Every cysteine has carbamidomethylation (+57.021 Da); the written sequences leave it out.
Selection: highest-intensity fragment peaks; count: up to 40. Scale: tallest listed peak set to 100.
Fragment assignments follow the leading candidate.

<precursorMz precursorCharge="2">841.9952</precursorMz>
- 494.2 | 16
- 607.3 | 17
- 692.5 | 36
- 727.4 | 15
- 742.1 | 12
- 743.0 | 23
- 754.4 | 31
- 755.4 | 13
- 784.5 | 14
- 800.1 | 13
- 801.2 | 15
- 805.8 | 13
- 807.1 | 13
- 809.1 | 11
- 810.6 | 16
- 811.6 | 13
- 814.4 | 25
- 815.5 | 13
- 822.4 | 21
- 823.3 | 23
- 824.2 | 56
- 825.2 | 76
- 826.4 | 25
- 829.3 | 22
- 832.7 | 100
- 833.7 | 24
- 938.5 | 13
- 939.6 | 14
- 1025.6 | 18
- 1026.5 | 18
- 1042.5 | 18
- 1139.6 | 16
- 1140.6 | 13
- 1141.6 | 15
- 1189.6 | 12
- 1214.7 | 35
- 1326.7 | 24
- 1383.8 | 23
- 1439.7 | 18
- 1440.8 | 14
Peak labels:
m/z 939.6: y9
m/z 1214.7: y12
m/z 1326.7: b14
m/z 1439.7: b15
m/z 1139.6: y11-H2O
m/z 727.4: b8-NH3
m/z 832.7: precursor-H2O(2+)
m/z 1140.6: y11-H2O isotope
m/z 1440.8: b15 isotope
Candidate: AQLGVGAFADALLVIPK (90%)
Modified residues: none
Theoretical neutral mass: 1681.9767 Da
Bonds covered: 4 of 16
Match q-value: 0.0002
Stretches of unproven order: A1-V5, G6-F8, A9-V14, P16-K17

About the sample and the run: Only two runs are present: one labelled as a control and one labelled 'PDSSalt', probably a salt treatment or a different sample type. The digest was prepared with trypsin. Fragmentation was done with CID. The fragment scans are low resolution (about ±0.5 m/z).